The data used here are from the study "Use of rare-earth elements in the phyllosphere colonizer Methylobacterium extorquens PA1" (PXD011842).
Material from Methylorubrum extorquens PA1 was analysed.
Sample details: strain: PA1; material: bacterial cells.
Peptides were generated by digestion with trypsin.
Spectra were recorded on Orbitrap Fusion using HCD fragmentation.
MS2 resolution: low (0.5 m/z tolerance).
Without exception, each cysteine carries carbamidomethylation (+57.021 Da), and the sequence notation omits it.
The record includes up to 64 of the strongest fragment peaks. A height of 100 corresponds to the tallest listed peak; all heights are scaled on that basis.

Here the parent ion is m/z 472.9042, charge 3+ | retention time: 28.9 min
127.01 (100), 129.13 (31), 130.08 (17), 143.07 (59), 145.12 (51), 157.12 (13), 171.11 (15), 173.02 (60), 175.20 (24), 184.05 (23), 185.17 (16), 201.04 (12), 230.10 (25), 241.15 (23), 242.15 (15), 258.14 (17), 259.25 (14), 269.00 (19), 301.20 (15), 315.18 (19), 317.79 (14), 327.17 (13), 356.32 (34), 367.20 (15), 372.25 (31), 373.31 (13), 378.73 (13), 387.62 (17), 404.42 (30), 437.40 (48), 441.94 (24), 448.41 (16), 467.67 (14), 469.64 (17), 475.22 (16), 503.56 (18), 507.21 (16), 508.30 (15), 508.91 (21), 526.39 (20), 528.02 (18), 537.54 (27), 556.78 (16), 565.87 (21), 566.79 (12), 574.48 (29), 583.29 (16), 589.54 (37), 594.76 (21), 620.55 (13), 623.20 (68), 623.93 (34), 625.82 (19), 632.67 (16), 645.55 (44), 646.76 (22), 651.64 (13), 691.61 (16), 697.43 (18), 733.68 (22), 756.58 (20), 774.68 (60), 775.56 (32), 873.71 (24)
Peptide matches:
1. GDGGDAAVEAAVKEK 99%
Formula: C58H97N17O24; Calculated monoisotopic mass: 1415.6892 Da; Error: +1.1 ppm; Explained intensity: 35%; Backbone bonds with an ion: 9 of 14; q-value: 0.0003; From protein: Serine hydroxymethyltransferase (glyA, A9VYW6); Precursor neutral mass: 1415.691 Da; Order not fixed by the main ion series: G1-D2, D5-A7, K13-K15
Annotated peaks:
- y1-H2O, 129.13
- a2, 145.12
- b2, 173.02
- b3, 230.10
- y3, 404.42
- y8++, 437.40
- y4, 503.56
- y11++, 565.87
- y5, 574.48
- y12++, 594.76
- y13++, 623.20
- y6, 645.55
- y7, 774.68
- y7 isotope, 775.56
- y8, 873.71